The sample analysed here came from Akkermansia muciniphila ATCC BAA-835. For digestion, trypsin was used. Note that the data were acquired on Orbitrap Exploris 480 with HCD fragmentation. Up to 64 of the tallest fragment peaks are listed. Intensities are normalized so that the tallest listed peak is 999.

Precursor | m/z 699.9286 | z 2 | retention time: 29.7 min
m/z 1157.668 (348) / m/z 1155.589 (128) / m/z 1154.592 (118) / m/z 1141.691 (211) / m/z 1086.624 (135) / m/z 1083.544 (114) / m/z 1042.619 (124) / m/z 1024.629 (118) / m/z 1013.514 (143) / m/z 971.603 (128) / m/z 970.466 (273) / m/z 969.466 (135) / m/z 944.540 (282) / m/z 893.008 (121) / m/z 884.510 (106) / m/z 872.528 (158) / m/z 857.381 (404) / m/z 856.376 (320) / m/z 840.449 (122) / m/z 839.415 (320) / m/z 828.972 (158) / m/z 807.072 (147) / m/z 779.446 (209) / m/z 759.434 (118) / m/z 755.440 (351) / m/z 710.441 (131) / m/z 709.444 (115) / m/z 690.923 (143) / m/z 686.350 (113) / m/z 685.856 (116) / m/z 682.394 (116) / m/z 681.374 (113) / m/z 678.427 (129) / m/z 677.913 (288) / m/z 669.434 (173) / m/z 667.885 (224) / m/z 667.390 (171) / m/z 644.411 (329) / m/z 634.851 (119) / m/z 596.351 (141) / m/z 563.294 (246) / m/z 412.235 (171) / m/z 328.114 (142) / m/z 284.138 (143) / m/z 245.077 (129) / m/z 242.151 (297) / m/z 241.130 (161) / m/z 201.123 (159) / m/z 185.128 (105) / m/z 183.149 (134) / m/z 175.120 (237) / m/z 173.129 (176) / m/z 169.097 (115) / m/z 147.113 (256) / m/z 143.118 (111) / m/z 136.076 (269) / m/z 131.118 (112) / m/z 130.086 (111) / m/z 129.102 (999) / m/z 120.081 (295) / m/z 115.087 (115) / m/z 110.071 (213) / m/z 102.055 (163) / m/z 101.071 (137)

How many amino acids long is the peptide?
13 residues long.

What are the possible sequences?
TRVAVIDVVALSR, 99%

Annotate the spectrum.
755.440: b7
644.411: y6
175.120: y1
1141.691: y11
241.130: b2-17
872.528: y8
690.923: parent-18^2+
971.603: y9
1042.619: y10
1024.629: b10
759.434: y7

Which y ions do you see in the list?
y1, y6, y7, y8, y9, y10 and y11.

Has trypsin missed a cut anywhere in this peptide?
After R2; 1 in total.

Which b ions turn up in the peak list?
b7 and b10.

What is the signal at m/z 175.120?
The ion at m/z 175.120 is y1, corresponding to the last residue (R), charge 1+.